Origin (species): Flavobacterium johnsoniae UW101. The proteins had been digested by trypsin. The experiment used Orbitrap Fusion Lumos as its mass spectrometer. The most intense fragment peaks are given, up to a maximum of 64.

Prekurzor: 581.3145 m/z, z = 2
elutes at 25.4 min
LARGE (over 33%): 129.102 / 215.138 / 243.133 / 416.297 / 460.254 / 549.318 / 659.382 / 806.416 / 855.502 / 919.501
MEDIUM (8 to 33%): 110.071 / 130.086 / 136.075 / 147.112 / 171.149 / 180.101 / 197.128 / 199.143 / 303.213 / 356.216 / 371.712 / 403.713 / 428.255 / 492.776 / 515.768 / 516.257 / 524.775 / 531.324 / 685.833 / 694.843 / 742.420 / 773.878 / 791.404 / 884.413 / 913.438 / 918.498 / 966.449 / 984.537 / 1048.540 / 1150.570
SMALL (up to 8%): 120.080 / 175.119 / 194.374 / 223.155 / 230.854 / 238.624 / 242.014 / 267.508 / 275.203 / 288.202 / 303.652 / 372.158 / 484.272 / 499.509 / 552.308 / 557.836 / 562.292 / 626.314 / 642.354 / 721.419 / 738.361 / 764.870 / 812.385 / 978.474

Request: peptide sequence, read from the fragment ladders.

The 2+ precursor ion, m/z 581.3145, has neutral mass 1160.614 Da.

y fragments, read from the C-terminus, starting with one water and one proton (19.018):
y1 147.112: +128.094 = K
y2 303.213: +156.101 = R
y3 416.297: +113.084 = L/I
y4 531.324: +115.027 = D
y5 659.382: +128.058 = Q
y6 806.416: +147.034 = M(+15.99)
y7 919.501: +113.085 = L/I
y8 1048.540: +129.039 = E
Subtract the last y ion from the whole peptide (MH+): 113.08 = L/I

b ladder from the N-terminus, baseline proton = 1.007:
b2 243.133: +242.126 = a gap (could be E + L/I, or K + N, in either order)
b3 356.216: +113.083 = L/I

Matched to IEIM(+15.99)QDLRK, 1160.622 Da calc. Telling L from I takes more than these masses.

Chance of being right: 99%
Assignments: y1-H2O at 129.102, y1-NH3 at 130.086, y1 at 147.112, a2 at 215.138, b2 at 243.133, y2 at 303.213, b3 at 356.216, y6-CH4SO++ at 371.712, y6++ at 403.713, y3 at 416.297, y7-CH4SO++ at 428.255, y7++ at 460.254, y8-CH4SO++ at 492.776, y8-H2O++ at 515.768, y8-NH3++ at 516.257, y8++ at 524.775, y4 at 531.324, p-CH4SO++ at 549.318, y5-NH3 at 642.354, y5 at 659.382, y6-CH4SO at 742.420, y6 at 806.416, y7-CH4SO at 855.502, y7 at 919.501, y8 at 1048.540